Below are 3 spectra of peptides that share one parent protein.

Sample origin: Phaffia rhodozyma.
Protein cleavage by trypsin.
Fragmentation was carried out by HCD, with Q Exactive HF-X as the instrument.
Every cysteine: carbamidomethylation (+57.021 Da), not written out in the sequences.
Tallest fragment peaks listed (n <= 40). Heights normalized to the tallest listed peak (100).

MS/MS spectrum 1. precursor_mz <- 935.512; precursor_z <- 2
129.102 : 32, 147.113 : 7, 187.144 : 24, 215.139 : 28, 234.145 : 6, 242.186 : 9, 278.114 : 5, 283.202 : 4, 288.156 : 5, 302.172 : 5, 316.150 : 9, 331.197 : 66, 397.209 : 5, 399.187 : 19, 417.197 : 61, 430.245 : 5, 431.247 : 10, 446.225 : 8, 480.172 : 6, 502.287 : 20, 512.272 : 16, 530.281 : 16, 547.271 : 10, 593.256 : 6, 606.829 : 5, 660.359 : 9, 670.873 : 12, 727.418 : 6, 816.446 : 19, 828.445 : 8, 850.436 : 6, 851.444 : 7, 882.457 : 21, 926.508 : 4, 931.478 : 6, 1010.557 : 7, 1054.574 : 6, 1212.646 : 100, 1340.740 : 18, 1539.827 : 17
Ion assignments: 147.113 = y1, 234.145 = y2, 331.197 = y3, 446.225 = y4, 547.271 = y5, 660.359 = y6, 816.446 = y8, 931.478 = y9, 1212.646 = y12, 606.829 = y12²⁺, 1340.740 = y13, 670.873 = y13²⁺, 727.418 = y14²⁺, 828.445 = y16²⁺, 215.139 = b2, 302.172 = b3, 417.197 = b4, 530.281 = b5, 1054.574 = b10, 1539.827 = b15, 129.102 = y1-H2O, 399.187 = b4-H2O, 512.272 = b5-H2O, 187.144 = a2, 502.287 = a5, 926.508 = parent-H2O²⁺, 242.186 = int. IK, 316.150 = int. LSD, 397.209 = int. PALD
Assignment: TLSDIKPALDGVLTDPSK (99%)

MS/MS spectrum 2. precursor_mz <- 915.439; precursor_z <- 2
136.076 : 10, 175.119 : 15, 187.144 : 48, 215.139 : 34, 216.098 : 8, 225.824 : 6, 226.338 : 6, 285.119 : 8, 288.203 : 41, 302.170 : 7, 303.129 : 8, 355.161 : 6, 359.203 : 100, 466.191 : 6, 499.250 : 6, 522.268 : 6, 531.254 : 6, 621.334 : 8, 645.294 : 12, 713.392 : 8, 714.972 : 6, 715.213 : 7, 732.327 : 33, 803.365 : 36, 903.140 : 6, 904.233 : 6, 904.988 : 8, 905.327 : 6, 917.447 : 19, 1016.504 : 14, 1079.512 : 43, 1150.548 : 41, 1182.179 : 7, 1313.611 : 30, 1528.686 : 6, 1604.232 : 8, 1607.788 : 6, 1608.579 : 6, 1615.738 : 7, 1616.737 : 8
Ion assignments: 175.119 = y1, 359.203 = y3, 531.254 = y5, 645.294 = y6, 732.327 = y7, 803.365 = y8, 1079.512 = y10, 1150.548 = y11, 1313.611 = y12, 1615.738 = y15, 215.139 = b2, 302.170 = b3, 499.250 = b5-H2O, 187.144 = a2, 216.098 = int. SQ, 285.119 = int. SSQ-H2O, 303.129 = int. SSQ, 466.191 = int. SSQY, 136.076 = immonium Y, 1616.737 = y15 13C
Assignment: TLSSQYAYLASNGDPSR (99%)

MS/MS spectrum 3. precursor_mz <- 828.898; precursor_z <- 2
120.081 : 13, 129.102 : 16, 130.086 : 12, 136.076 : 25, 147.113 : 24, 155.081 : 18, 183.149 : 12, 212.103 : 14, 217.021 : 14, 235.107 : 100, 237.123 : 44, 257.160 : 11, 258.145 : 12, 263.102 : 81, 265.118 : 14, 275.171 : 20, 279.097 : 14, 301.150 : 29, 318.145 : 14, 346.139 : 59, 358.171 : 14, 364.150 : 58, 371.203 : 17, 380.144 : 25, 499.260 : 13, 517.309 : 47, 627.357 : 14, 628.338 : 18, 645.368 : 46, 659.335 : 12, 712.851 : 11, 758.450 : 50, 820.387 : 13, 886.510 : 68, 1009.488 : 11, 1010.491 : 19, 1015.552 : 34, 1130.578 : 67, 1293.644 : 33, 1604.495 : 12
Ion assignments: 147.113 = y1, 275.171 = y2, 517.309 = y3, 645.368 = y4, 758.450 = y5, 886.510 = y7, 1015.552 = y8, 1130.578 = y9, 1293.644 = y10, 263.102 = b2, 364.150 = b3, 129.102 = y1-H2O, 130.086 = y1-NH3, 257.160 = y2-H2O, 258.145 = y2-NH3, 627.357 = y4-H2O, 628.338 = y4-NH3, 346.139 = b3-H2O, 235.107 = a2, 820.387 = parent-NH3²⁺, 237.123 = int. TY-CO, 265.118 = int. TY, 279.097 = int. YD, 371.203 = int. QK[GG], 380.144 = int. TYD, 499.260 = int. QK[GG]Q, 120.081 = immonium F, 136.076 = immonium Y
Assignment: DFTYDEGAIQK[GG]QK (99%)

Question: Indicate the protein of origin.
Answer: Vacuolar H-ATPase V1 sector, subunit C (A0A0F7SUN0).

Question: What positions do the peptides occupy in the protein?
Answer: TLSDIKPALDGVLTDPSK (22-39), DFTYDEGAIQKQK (261-273), TLSSQYAYLASNGDPSR (345-361).

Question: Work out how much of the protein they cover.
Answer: 7% coverage, from 48 of 678 residues.